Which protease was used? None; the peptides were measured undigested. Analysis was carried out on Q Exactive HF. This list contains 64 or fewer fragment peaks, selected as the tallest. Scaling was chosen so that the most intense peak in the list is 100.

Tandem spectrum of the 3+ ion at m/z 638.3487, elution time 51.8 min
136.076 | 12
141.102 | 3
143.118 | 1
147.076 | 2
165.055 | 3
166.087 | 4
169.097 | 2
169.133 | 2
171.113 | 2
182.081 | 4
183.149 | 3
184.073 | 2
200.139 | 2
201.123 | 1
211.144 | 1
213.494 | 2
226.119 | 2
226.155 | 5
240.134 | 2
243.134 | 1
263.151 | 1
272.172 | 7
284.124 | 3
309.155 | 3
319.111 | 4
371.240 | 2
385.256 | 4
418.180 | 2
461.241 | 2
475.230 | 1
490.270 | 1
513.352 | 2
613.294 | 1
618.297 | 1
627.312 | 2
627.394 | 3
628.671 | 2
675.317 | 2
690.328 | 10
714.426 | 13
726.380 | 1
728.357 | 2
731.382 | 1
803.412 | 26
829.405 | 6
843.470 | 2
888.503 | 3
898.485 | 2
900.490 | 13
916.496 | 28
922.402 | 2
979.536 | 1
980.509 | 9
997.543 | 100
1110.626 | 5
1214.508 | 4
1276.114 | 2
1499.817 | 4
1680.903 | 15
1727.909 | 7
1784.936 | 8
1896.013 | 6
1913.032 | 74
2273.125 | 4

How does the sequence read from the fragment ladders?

Taking the precursor at m/z 638.3487 with its charge of 3+, we get a neutral mass of 1912.024 Da.

y series | from C-terminus | start H2O + H+ (19.018):
y2 272.172: +253.154 = maybe P + R; order not shown
y3 385.256: +113.084 = L/I
y4 513.352: +128.096 = K
y5 627.394: +114.042 = N
y6 714.426: +87.032 = S
y7 843.470: +129.044 = E
y8 900.490: +57.020 = G
y9 997.543: +97.053 = P
y10 1110.626: +113.083 = L/I
y? 1499.817: +389.191 = a gap (residues unknown)
y? 1727.909: +228.092 = maybe D + L/I, or E + V, or M + P, or N + N; order not shown
y? 1784.936: +57.027 = G
From the end of the y ladder to the whole peptide (MH+): 128.10 = K

b fragments, read from the N-terminus, starting with one proton (1.007):
b? 690.328: +689.321 = a gap (residues unknown)
b? 803.412: +113.084 = L/I
b? 916.496: +113.084 = L/I

Joining the ladders at b 690.328 and y 1499.817: 276.11 = maybe E + F; order not shown

These steps get as far as KG<gap 228.092><gap 276.11>LLPGESNKL<gap 253.154>, leaving the gaps open. Read L as L or I.

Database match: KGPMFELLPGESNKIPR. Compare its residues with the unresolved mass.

PM weighs 228.093, for the gap of 228.092.
FE weighs 276.111, for the gap of 276.11.
PR weighs 253.154, for the gap of 253.154.
Whole peptide: calculated 1912.024 Da, measured 1912.024.

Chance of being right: 0.99
Ions assigned: 272.172 = y2, 385.256 = y3, 513.352 = y4, 627.394 = y5, 714.426 = y6, 843.470 = y7, 900.490 = y8, 997.543 = y9, 1110.626 = y10, 1499.817 = y13, 1727.909 = y15, 1784.936 = y16, 690.328 = b6, 803.412 = b7, 916.496 = b8, 979.536 = y9-H2O, 980.509 = y9-NH3, 490.270 = y9-H2O²⁺, 169.097 = b2-NH3, 898.485 = b8-H2O, 888.503 = a8, 1913.032 = precursor, 183.149 = LP-CO internal, 211.144 = LP internal, 243.134 = EL internal, 284.124 = PGE internal, 613.294 = PGESNK internal, 618.297 = PMFEL internal, 731.382 = PMFELL internal